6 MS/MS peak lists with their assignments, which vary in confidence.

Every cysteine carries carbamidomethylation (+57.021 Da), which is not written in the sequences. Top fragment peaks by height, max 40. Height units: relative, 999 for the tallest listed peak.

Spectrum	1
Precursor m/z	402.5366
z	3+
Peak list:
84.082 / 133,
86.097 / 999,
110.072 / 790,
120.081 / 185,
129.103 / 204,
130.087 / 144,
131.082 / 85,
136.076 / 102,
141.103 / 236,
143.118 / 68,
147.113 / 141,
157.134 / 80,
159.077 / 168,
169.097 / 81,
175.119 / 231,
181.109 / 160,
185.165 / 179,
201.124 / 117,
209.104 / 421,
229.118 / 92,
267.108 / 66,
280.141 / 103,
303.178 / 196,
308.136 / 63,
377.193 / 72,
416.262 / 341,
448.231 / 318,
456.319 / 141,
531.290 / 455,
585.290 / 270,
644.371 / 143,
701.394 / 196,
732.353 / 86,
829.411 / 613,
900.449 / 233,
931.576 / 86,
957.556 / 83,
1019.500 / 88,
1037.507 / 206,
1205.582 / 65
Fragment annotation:
175.119,y1
448.231,y3
585.290,y4
732.353,y5
829.411,y6
900.449,y7
1037.507,y8
169.097,b2
377.193,b4
1019.500,y8-H2O
141.103,a2
181.109,internal AH-CO
209.104,internal AH
280.141,internal AHA
110.072,Imm-H
120.081,Imm-F
Best match: PAHAPFHSWR
Confidence: 99%
Modifications: none | Chemical formula: C57H76N18O12 | Termini: one end was not made by the enzyme | Order taken from the database: P1-A2, S8-W9

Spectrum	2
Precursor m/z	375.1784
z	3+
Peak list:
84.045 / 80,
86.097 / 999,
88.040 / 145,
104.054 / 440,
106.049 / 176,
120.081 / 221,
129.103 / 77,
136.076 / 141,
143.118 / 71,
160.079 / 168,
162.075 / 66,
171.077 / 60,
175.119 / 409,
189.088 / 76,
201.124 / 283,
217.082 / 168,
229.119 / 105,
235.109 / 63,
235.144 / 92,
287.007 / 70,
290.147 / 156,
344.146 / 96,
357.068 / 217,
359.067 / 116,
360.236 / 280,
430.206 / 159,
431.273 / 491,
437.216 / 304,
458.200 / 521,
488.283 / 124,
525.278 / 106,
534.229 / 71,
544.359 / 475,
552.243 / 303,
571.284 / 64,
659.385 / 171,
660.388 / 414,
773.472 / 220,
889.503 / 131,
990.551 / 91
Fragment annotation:
175.119,y1
290.147,y2
437.216,y3
552.243,y4
458.200,b4
571.284,b5
534.229,y4-H2O
88.040,a1
430.206,a4
84.045,Imm-E-H2O
86.097,Imm-L/I
120.081,Imm-F
Best match: DRGEIDFDR at M+1
Confidence: 99%
Modifications: none | Chemical formula: C46H71N15O18 | Order taken from the database: D1-E4

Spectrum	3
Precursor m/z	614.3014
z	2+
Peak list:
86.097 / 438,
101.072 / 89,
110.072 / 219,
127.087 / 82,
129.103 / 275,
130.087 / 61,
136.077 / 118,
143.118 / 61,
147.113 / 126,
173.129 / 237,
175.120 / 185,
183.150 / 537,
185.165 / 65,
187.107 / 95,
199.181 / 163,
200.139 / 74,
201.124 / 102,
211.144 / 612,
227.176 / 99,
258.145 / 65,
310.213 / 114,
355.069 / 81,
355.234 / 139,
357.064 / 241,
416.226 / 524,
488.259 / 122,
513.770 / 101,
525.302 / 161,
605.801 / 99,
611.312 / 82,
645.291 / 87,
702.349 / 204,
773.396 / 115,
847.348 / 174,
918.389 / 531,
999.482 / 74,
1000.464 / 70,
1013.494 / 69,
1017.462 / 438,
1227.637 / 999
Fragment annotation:
175.120,y1
416.226,y4
645.291,y6
847.348,y8
918.389,y9
1017.462,y10
211.144,b2
310.213,b3
183.150,a2
258.145,internal VAS
86.097,Imm-L/I
Best match: PLVASDNDPSGR
Confidence: 99%
Modifications: none | Chemical formula: C50H82N16O20 | Order taken from the database: P1-L2, S5-D6, N7-D8, P9-G11

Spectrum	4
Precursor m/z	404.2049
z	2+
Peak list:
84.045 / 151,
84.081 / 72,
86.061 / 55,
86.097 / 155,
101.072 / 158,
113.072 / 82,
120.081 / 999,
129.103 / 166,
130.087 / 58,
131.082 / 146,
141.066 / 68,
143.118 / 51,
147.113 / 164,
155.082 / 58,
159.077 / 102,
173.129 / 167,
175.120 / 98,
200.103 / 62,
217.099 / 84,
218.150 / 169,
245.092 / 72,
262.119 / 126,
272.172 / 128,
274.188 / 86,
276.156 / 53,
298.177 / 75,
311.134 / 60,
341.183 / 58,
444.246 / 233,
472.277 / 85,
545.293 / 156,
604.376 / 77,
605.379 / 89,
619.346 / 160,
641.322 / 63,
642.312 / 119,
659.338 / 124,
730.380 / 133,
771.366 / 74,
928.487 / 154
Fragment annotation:
147.113,y1
218.150,y2
444.246,y4
545.293,y5
659.338,y6
262.119,b2
129.103,y1-H2O
130.087,y1-NH3
641.322,y6-H2O
642.312,y6-NH3
245.092,b2-NH3
84.045,Imm-E-H2O
84.081,Imm-K-NH3
120.081,Imm-F
Best match: FNTPEAK at M+1
Confidence: 90%
Modifications: none | Chemical formula: C36H55N9O12 | Order taken from the database: P4-E5

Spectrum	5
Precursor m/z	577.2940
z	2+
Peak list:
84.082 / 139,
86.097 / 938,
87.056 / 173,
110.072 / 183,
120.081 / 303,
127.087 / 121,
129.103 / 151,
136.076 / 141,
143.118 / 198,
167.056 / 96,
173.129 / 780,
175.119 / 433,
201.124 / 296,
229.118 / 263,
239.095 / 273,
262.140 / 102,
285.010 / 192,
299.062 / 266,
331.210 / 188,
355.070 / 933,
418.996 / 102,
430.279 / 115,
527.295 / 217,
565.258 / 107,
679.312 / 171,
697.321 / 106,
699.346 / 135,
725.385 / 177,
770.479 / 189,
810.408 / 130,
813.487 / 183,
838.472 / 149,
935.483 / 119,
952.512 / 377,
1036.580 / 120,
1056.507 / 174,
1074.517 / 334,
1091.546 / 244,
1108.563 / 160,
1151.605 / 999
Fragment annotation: nothing assigned
Best match: unidentified

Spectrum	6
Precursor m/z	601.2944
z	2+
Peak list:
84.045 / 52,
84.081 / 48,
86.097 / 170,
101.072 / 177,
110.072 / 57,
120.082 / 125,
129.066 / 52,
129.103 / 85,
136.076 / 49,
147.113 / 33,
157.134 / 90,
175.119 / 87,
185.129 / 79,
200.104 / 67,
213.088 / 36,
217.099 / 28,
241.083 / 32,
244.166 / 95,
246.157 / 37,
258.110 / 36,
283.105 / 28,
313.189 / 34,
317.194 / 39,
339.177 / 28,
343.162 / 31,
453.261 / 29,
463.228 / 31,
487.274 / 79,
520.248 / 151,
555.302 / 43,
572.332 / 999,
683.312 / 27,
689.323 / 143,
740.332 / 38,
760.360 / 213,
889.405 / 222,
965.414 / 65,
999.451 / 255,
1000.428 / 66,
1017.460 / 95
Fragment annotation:
175.119,y1
246.157,y2
317.194,y3
689.323,y6
760.360,y7
889.405,y8
1017.460,y9
185.129,b2
313.189,b3
999.451,y9-H2O
1000.428,y9-NH3
157.134,a2
84.045,Imm-E-H2O
86.097,Imm-L/I
101.072,Imm-Q
Best match: LAQEAS(fo)QEAAR
Confidence: 85%
Modifications: formylation on S6 | Chemical formula: C48H80N16O20 | Order taken from the database: L1-A2, S6-E8

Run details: The biological source of the sample is Enterobacter cloacae. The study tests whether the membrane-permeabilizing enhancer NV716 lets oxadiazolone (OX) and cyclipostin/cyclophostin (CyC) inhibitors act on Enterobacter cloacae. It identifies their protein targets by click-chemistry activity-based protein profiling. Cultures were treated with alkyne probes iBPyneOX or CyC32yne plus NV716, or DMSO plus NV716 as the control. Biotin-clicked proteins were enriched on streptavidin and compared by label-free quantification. The proteins underwent trypsin digestion. MS instrument: Q Exactive Plus. Where isotope peaks gave a fragment's charge, it was converted to its singly charged m/z.